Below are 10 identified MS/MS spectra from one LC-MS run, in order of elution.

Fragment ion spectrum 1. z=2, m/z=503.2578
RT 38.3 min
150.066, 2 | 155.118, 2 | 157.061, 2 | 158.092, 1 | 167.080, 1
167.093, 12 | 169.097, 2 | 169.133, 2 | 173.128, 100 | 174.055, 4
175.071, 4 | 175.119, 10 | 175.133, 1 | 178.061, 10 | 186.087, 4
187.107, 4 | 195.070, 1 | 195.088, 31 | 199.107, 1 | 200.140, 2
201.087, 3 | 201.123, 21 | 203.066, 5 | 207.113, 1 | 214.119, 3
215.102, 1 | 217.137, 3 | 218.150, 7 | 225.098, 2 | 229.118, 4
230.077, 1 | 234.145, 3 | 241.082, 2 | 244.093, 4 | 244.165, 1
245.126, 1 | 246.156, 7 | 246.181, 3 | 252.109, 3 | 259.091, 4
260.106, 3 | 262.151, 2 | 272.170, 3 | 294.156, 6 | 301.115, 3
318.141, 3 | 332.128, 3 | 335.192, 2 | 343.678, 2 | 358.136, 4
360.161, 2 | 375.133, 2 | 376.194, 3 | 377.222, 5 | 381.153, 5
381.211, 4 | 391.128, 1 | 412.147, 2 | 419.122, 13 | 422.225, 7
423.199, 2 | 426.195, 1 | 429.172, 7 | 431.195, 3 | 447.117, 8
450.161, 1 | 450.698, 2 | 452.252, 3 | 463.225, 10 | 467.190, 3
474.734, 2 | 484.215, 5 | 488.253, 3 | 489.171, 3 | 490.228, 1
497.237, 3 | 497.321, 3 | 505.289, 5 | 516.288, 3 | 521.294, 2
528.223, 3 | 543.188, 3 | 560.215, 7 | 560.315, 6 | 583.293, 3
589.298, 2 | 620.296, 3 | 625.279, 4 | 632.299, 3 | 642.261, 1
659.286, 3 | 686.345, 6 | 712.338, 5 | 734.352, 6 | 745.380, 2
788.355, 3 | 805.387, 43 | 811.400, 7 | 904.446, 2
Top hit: TVANDQMVK
Est. probability: 90%
Other possibilities: nothing close
PTMs: none | Mass error: +4.9 ppm | Bonds covered: 5 of 8 | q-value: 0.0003
Ions assigned: a2 (173.128), y7 (805.387), b2 (201.123), internal ANDQ (429.172), y6 (734.352), y3 (377.222), internal NDQ (358.136), y2 (246.181), internal AND (301.115), y4-NH3 (488.253), y7-NH3 (788.355), internal DQM (375.133), y8 (904.446), a3 (244.165)

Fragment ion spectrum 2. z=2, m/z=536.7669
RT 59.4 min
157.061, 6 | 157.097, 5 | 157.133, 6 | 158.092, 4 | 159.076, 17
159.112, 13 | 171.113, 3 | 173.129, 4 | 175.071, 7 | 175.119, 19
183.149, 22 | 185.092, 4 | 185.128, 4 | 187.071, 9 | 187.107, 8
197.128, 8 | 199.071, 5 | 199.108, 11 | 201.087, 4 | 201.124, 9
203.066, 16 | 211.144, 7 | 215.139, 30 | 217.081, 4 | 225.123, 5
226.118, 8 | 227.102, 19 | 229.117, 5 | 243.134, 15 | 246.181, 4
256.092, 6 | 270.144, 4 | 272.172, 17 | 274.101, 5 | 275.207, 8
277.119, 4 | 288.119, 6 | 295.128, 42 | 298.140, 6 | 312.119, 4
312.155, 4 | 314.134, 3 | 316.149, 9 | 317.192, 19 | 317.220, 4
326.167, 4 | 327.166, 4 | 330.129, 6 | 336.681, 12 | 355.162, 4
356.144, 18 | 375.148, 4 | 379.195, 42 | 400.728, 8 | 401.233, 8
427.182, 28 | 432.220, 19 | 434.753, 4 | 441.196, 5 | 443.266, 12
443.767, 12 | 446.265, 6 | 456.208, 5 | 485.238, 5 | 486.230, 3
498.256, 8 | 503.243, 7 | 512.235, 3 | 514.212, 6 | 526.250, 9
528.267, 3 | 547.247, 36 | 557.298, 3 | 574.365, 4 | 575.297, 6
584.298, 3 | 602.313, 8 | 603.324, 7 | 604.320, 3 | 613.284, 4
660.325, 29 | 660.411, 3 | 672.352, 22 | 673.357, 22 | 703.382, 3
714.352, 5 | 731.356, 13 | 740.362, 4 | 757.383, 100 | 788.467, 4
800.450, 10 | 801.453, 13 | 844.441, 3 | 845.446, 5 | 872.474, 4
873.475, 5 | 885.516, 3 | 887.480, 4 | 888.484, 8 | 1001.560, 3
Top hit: SDIPLDDAAR
Est. probability: 99%
Other possibilities: nothing close
PTMs: none | Mass error: -0.4 ppm | Bonds covered: 7 of 9 | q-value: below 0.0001
Ions assigned: y7 (757.383), y7^2 (379.195), y5 (547.247), y6 (660.325), y1 (175.119), y3 (317.192), y4 (432.220), b2 (203.066), b3 (316.149), a2 (175.071), b3-H2O (298.140), internal PLDD (441.196), y1-NH3 (158.092), y7-NH3 (740.362), internal PLDDA (512.235)

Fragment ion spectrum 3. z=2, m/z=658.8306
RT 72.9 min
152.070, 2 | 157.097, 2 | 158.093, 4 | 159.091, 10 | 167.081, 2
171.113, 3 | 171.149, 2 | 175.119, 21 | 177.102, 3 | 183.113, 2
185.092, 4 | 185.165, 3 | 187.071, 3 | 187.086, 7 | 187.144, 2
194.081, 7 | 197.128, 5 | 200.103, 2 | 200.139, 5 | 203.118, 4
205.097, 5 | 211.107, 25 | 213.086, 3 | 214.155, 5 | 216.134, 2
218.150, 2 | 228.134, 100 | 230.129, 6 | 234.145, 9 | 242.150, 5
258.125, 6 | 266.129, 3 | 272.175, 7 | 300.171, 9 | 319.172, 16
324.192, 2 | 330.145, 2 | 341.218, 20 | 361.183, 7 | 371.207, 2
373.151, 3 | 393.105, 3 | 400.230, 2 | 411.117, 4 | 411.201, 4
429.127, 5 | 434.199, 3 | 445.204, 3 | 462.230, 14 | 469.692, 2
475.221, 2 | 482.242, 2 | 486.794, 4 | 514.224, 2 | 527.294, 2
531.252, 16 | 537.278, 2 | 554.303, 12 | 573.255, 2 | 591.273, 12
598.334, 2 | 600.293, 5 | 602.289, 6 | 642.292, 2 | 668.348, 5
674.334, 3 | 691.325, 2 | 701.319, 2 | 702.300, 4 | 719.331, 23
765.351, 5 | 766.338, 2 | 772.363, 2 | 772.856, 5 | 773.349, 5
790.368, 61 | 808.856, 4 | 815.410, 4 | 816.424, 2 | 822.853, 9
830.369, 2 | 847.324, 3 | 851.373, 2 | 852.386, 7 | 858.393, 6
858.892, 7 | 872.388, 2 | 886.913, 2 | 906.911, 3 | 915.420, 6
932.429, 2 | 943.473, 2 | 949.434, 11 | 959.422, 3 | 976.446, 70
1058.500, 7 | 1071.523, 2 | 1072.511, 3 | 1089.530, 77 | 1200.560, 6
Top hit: VQLWAQETGER
Est. probability: 99%
Other possibilities: nothing close
PTMs: none | Mass error: -4.1 ppm | Bonds covered: 8 of 10 | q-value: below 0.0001
Ions assigned: b2 (228.134), y9 (1089.530), y8 (976.446), y7 (790.368), b2-NH3 (211.107), y6 (719.331), y1 (175.119), b3 (341.218), y4 (462.230), y5 (591.273), imm(W) (159.091), internal LW (300.171), y3 (361.183), internal LW-CO (272.175), internal WA (258.125), y10-NH3 (1200.560), internal WA-CO (230.129), y7-NH3 (773.349), y10-H2O^2 (600.293), internal QL-CO (214.155), internal QL (242.150), a2 (200.139), y6-NH3 (702.300), y1-NH3 (158.093), y4-NH3 (445.204), y9-NH3 (1072.511), y8-NH3 (959.422), internal GE (187.071), internal AQ (200.103), internal LWA (371.207), y7-H2O (772.363), y6-H2O (701.319), b5 (598.334), b4 (527.294), y9-H2O (1071.523), b3-NH3 (324.192)

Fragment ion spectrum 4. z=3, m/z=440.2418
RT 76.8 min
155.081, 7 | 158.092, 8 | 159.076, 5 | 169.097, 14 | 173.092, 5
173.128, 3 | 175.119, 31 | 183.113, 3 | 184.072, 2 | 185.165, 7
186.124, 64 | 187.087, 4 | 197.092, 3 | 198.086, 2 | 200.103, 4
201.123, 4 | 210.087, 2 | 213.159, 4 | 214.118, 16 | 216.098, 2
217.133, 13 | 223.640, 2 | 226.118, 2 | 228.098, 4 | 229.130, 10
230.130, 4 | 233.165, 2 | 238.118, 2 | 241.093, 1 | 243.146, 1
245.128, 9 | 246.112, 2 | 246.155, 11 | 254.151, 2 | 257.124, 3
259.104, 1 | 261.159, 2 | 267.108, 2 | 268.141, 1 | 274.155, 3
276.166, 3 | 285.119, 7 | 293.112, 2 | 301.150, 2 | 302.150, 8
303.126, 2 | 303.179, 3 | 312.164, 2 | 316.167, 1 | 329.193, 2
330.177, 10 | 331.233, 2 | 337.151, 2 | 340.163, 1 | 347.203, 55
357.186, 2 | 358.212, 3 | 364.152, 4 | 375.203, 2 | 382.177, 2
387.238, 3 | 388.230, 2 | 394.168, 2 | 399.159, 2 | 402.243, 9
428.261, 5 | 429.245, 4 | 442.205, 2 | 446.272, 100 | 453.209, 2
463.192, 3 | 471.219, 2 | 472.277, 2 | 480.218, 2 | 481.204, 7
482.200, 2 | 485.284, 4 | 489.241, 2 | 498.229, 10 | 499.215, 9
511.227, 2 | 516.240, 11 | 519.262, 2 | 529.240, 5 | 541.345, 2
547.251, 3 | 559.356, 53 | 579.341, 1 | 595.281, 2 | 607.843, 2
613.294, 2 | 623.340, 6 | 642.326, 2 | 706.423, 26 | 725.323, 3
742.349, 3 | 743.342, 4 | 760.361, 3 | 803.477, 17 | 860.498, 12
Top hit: NVSGTGPFIVTAR
Est. probability: 99%
Other possibilities: nothing close
PTMs: none | Mass error: -0.4 ppm | Bonds covered: 10 of 12 | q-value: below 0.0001
Ions assigned: y4 (446.272), a2 (186.124), y3 (347.203), y5 (559.356), y1 (175.119), y6 (706.423), y7 (803.477), b2 (214.118), internal PF-CO (217.133), y8 (860.498), y2 (246.155), b6 (516.240), y2-NH3 (229.130), b6-H2O (498.229), y3-NH3 (330.177), y7^2 (402.243), internal PF (245.128), b6-NH3 (499.215), y1-NH3 (158.092), internal GPF (302.150), internal IV-CO (185.165), internal GP (155.081), internal GT (159.076), internal TA (173.092), y4-H2O (428.261), y4-NH3 (429.245), b8-NH3 (743.342), internal IV (213.159), internal VT (201.123), b8-H2O (742.349), b8 (760.361), internal VT-CO (173.128), internal PFI (358.212), internal VT-H2O (183.113), b2-NH3 (197.092), b7 (613.294), internal GTG-H2O (198.086), b3 (301.150), internal FI-CO (233.165), b7-H2O (595.281), internal FI (261.159), y4^2 (223.640), internal GTG (216.098), y5-H2O (541.345), y3-H2O (329.193), b4-H2O (340.163)

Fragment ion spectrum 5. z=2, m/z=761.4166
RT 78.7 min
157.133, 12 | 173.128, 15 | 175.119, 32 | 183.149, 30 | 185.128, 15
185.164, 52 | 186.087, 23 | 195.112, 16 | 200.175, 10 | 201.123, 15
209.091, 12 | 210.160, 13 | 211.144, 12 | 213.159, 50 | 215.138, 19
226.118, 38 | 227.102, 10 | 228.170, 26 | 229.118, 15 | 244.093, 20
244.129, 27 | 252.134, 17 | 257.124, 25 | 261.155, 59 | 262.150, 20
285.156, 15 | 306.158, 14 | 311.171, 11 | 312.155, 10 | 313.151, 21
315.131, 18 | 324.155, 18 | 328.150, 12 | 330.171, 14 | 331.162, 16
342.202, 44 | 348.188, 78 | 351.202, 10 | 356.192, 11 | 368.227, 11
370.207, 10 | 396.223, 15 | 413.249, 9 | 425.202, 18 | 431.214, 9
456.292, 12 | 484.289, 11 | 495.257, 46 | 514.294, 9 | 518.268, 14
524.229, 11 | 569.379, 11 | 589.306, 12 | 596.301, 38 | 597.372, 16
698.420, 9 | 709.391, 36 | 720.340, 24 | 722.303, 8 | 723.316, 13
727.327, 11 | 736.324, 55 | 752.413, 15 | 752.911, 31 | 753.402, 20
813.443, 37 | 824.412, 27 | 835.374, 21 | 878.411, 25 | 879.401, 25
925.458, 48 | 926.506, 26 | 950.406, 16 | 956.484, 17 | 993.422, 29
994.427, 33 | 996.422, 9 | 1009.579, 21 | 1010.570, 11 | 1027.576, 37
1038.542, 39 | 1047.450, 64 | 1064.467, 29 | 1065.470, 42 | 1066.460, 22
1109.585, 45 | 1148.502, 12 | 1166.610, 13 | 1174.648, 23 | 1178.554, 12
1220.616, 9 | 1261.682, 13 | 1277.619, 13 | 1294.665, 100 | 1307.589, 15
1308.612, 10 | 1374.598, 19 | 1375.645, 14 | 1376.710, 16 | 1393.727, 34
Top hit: KVGQALTDLTFSNK
Est. probability: 99%
Other possibilities: nothing close
PTMs: none | Mass error: -0.8 ppm | Bonds covered: 11 of 13 | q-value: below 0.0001
Ions assigned: y12 (1294.665), y3 (348.188), y2 (261.155), y8 (925.458), y4 (495.257), y10 (1109.585), y9 (1038.542), y5 (596.301), b10 (1027.576), b8 (813.443), y6 (709.391), y13 (1393.727), precursor-NH3^2 (752.911), y7 (824.412), y2-NH3 (244.129), b2 (228.170), internal GQA (257.124), internal GQ (186.087), b11 (1174.648), b10-H2O (1009.579), internal LT (215.138), y3-NH3 (331.162), b6 (597.372), y13-NH3 (1376.710), internal AL (185.128), internal VGQ (285.156), internal DL (229.118), b4-NH3 (396.223), precursor-H2O^2 (752.413), b12 (1261.682), y12-NH3 (1277.619), b2-H2O (210.160), b2-NH3 (211.144), a5 (456.292), internal AL-CO (157.133), b5 (484.289), internal VGQA (356.192), a6 (569.379), a2 (200.175), internal GQAL (370.207), y11-NH3 (1220.616), b7 (698.420), b10^2 (514.294), internal TDLT (431.214), b4 (413.249)
Probably co-isolated: TVQDAPSLPPETPDDMASNAAR (3+), giving y1 (175.119), b2 (201.123), y5 (518.268), y6 (589.306), y8 (835.374), y10 (1047.450), y11 (1148.502), y13 (1374.598)

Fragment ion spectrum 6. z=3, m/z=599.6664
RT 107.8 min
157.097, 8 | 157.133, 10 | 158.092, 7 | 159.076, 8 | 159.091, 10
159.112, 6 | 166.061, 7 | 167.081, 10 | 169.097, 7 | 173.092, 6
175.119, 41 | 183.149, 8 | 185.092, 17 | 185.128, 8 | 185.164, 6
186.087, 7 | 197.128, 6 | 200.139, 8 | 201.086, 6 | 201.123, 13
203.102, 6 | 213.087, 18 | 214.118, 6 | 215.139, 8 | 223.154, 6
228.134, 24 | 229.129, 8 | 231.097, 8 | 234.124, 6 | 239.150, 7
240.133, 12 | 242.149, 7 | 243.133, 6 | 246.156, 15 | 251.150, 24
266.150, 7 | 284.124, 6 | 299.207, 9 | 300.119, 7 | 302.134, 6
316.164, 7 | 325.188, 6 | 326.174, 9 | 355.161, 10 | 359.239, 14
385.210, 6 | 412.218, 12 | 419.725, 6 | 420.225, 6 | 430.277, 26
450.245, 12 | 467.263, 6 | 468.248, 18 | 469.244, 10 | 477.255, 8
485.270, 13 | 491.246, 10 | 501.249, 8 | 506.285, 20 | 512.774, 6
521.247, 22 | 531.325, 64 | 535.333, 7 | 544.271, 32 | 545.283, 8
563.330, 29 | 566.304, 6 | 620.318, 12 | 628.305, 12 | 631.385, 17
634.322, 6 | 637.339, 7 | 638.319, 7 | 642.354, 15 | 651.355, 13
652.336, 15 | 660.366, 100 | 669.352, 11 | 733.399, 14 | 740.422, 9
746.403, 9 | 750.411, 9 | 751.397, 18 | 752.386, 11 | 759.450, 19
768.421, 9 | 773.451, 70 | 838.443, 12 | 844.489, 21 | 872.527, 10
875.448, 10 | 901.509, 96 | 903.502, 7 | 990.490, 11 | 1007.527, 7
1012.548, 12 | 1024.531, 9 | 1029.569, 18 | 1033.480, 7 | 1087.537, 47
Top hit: QKDLPSVQGAIETALAR
Est. probability: 99%
Other possibilities: nothing close
PTMs: none | Mass error: -1.0 ppm | Bonds covered: 12 of 16 | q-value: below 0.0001
Ions assigned: y6 (660.366), y9 (901.509), y7 (773.451), y5 (531.325), y1 (175.119), y4 (430.277), internal VQ (228.134), y8 (844.489), y10-H2O^2 (506.285), b4-NH3 (468.248), y10 (1029.569), internal ET-H2O (213.087), b7-NH3 (751.397), internal PS (185.092), y2 (246.156), y6-H2O (642.354), y3 (359.239), b4 (485.270), y10-NH3 (1012.548), internal PSVQ (412.218), b2-NH3 (240.133), b6 (669.352), internal PS-H2O (167.081), internal AI-CO (157.133), b3-NH3 (355.161), b7-H2O (750.411), b7 (768.421), b6-H2O^2 (326.174), y2-NH3 (229.129), internal PS-CO (157.097), internal IE-CO (215.139), b9^2 (477.255), internal VQ-CO (200.139), internal AI (185.128), internal ET (231.097), internal QG (186.087), y1-NH3 (158.092), b2-H2O (239.150), internal ETA (302.134), b4-H2O (467.263), internal ET-CO (203.102), b10^2 (512.774), internal IE (243.133), internal TA (173.092), internal ETA-H2O (284.124)
Probably co-isolated: AGLAHIPVIVGGIIPDEDSQKLR (4+), giving b3 (242.149), b5 (450.245), b6 (563.330), y5 (631.385), b8 (759.450), y8 (990.490), y9 (1087.537)

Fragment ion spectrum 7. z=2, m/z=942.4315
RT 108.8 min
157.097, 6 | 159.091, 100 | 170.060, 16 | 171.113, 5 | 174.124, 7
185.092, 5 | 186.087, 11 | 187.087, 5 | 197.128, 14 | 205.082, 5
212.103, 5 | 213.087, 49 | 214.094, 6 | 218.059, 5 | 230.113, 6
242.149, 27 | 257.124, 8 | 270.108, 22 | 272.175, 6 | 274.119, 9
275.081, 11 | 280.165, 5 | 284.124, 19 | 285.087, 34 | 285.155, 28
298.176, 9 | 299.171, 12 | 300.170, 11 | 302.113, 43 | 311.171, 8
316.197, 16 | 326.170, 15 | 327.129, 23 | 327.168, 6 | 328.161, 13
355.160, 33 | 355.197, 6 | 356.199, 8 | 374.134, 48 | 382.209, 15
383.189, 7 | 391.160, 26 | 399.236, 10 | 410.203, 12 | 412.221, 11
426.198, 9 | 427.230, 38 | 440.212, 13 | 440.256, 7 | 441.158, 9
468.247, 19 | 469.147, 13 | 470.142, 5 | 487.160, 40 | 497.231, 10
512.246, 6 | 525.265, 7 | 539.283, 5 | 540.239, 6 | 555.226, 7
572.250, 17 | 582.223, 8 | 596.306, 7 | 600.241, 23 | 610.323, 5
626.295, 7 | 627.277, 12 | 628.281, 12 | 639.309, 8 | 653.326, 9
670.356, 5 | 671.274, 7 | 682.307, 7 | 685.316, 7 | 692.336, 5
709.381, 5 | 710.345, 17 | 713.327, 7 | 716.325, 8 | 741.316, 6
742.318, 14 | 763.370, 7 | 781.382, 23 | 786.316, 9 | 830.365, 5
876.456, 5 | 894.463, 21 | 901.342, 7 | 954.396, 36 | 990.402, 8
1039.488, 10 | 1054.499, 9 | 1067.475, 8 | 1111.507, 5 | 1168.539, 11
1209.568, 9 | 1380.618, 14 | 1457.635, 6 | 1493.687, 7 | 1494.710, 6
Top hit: AAVGQPDAAIC[Carbamidomethyl]GGPDIWDA
Est. probability: 99%
Other possibilities: nothing close
PTMs: carbamidomethylation on C11 | Mass error: -1.9 ppm | Bonds covered: 13 of 18 | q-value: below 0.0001
Ions assigned: imm(W) (159.091), b5 (427.230), internal PDAA (355.160), internal VGQ (285.155), b3 (242.149), y3 (391.160), b9 (781.382), internal GGPD (327.129), internal GPD (270.108), b10 (894.463), internal PDA (284.124), internal PDAAI (468.247), b8 (710.345), internal PDI (326.170), internal VGQP (382.209), b15 (1380.618), internal PDIWD (627.277), b5-NH3 (410.203), b4 (299.171), internal C[Carbamidomethyl]GG (275.081), b13 (1168.539), a5 (399.236), b11 (1054.499), y9 (990.402), y6 (716.325), b7 (639.309), internal GPDI (383.189), b9-H2O (763.370), b16 (1493.687), internal PDIW (512.246), y14 (1457.635), b8-H2O (692.336), y8 (830.365), b12 (1111.507), y2 (205.082), b10-H2O (876.456), internal GGP (212.103)

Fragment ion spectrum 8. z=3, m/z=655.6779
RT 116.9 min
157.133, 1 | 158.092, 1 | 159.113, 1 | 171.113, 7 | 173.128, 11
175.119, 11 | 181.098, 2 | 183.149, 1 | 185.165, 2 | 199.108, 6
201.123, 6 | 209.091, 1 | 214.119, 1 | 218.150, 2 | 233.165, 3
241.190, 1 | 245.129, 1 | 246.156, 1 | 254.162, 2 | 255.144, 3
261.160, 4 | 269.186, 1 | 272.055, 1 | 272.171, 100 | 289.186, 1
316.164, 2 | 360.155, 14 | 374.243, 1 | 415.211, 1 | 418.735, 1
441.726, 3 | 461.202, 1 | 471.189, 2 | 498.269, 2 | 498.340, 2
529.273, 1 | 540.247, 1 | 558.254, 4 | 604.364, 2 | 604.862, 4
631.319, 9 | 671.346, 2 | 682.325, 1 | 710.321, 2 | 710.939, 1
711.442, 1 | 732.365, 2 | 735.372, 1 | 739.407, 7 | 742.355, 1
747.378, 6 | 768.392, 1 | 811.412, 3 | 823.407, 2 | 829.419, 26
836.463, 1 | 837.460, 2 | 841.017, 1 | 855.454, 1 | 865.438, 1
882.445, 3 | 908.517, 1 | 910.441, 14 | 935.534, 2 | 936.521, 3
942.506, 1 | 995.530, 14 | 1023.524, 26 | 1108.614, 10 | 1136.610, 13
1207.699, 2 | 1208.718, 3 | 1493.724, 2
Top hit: SLAFGRDYIIPTPFDPR
Est. probability: 99%
Other possibilities: nothing close
PTMs: none | Mass error: -1.9 ppm | Bonds covered: 9 of 16 | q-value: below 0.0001
Ions assigned: y2 (272.171), b9 (1023.524), y7 (829.419), b8 (910.441), a9 (995.530), internal PFD (360.155), b10 (1136.610), y1 (175.119), a2 (173.128), a10 (1108.614), y5 (631.319), internal PT-CO (171.113), b2 (201.123), internal PT (199.108), b7 (747.378), internal PTPFD (558.254), y7-H2O (811.412), y2-NH3 (255.144), a8 (882.445), y6 (732.365), y5^2 (316.164), internal PT-H2O (181.098), y2-H2O (254.162), y1-NH3 (158.092), internal PF (245.129), internal TPFD (461.202), y7^2 (415.211), y8 (942.506)
Probably co-isolated: SVIRPADPVLFLVPQDRPLVIAAK (4+), giving y2 (218.150), y3 (289.186), b7 (739.407), b8 (836.463), b9 (935.534)

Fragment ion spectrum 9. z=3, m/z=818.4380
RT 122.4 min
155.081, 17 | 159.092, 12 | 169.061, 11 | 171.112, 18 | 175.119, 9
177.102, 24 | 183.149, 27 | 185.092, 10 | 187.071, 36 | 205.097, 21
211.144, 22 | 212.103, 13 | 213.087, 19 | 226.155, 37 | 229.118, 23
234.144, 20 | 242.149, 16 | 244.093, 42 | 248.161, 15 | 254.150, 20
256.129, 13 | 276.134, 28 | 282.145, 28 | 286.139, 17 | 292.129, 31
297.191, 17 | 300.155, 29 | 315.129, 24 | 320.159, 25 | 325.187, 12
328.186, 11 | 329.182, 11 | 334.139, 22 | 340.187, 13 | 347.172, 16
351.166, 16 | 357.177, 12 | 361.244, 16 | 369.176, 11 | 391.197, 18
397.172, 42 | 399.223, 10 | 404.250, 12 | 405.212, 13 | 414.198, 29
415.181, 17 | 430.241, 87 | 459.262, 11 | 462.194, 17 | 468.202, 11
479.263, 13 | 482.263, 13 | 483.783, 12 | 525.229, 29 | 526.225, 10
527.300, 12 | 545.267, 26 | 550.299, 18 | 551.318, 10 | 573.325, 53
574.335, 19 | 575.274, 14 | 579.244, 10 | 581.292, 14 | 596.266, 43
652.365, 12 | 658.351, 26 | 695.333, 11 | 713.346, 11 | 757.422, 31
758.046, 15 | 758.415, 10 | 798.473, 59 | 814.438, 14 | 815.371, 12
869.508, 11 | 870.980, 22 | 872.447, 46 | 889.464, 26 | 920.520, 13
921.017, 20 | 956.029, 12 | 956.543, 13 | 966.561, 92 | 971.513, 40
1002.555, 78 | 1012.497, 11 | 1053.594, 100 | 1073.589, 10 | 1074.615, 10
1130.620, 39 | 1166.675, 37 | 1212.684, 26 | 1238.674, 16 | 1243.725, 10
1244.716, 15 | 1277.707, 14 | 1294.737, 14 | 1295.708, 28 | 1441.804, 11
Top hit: EGLDQAVLDAFQISPAPKPDLTK
Est. probability: 99%
Other possibilities: nothing close
PTMs: none | Mass error: +2.9 ppm | Bonds covered: 17 of 22 | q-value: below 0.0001
Ions assigned: y10 (1053.594), y9 (966.561), y7 (798.473), y5 (573.325), b6-H2O (596.266), b4-H2O (397.172), y11 (1166.675), b2 (187.071), b3 (300.155), internal GLDQ (414.198), b5-H2O (525.229), b3-H2O (282.145), internal DQA (315.129), y16^2 (870.980), internal DAF (334.139), y17^2 iso1 (921.017), internal APK (297.191), b4 (415.181), internal AFQ (347.172), y3 (361.244), y2 (248.161), y15^2 (814.438), y12-NH3 (1277.707), y12 (1294.737), internal SPA (256.129), y17^2 (920.520), y18^2 (956.029), y9^2 (483.783), y10^2 (527.300), internal PKPDLT (652.365), internal LDQ (357.177), y13 (1441.804), internal VLD (328.186), b7-H2O (695.333), y8 (869.508), b2-H2O (169.061), b7 (713.346), internal QIS (329.182), b10 (1012.497), internal PKPDL (551.318), internal AVLD (399.223)
Probably co-isolated: GDIESFAGTSAGFPIIADEGLAVSK (3+), giving y2 (234.144), b3 (286.139), y4 (404.250), y9 (889.464), y12 (1212.684)

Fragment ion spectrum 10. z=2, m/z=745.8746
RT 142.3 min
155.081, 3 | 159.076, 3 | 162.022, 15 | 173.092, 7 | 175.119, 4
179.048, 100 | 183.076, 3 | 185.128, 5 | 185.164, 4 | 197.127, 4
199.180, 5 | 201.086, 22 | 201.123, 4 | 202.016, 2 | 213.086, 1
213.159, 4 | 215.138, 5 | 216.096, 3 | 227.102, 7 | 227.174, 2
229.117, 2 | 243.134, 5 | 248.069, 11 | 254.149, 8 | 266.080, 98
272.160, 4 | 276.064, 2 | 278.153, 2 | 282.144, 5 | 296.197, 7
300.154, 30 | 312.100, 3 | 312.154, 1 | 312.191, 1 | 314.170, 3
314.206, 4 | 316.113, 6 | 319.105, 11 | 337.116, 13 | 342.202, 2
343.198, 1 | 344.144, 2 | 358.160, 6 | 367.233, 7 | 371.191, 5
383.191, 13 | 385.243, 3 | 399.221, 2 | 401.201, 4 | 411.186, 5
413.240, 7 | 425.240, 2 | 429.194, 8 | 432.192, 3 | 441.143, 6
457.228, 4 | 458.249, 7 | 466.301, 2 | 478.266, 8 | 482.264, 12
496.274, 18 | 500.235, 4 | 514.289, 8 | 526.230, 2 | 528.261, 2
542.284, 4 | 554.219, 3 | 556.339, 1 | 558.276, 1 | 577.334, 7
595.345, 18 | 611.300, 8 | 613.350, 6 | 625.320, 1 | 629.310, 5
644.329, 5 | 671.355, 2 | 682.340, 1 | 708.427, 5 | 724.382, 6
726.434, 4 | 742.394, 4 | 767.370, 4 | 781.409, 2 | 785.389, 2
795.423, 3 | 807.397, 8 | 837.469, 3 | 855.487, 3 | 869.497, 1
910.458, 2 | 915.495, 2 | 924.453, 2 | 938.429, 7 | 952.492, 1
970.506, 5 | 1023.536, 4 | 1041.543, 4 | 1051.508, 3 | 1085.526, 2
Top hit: EAVLTVLEDALASC[Carbamidomethyl]
Est. probability: 99%
Other possibilities: nothing close
PTMs: carbamidomethylation on C14 | Mass error: +0.8 ppm | Bonds covered: 12 of 13 | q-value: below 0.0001
Ions assigned: y1 (179.048), y2 (266.080), b3 (300.154), b2 (201.086), b5-H2O (496.274), b6-H2O (595.345), y3 (337.116), y3-H2O (319.105), y2-H2O (248.069), internal LEDA (429.194), b5 (514.289), internal VLT-H2O (296.197), a2 (173.092), b4 (413.240), internal LED (358.160), b6 (613.350), internal EDA (316.113), internal DALA (371.191), b3-H2O (282.144), b9 (970.506), internal LE (243.134), internal AL (185.128), internal LT (215.138), b7-H2O (708.427), internal VLED (457.228), b7 (726.434), b10-H2O (1023.536), internal VLT (314.206), internal VL-CO (185.164), internal LT-H2O (197.127), b10 (1041.543), internal VL (213.159), internal TV (201.123), a3 (272.160), b8-H2O (837.469), b2-H2O (183.076), a4 (385.243), b8 (855.487), y4-H2O (432.192), internal AS (159.076), internal VLE (342.202), b9-H2O (952.492), internal ALAS (343.198)

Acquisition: The study covers Alteromonas macleodii and Ruegeria pomeroyi DSS-3. The sample: strain: DSS-3; material: cells; medium: acetate. Protease: trypsin. Data were collected on Orbitrap Fusion.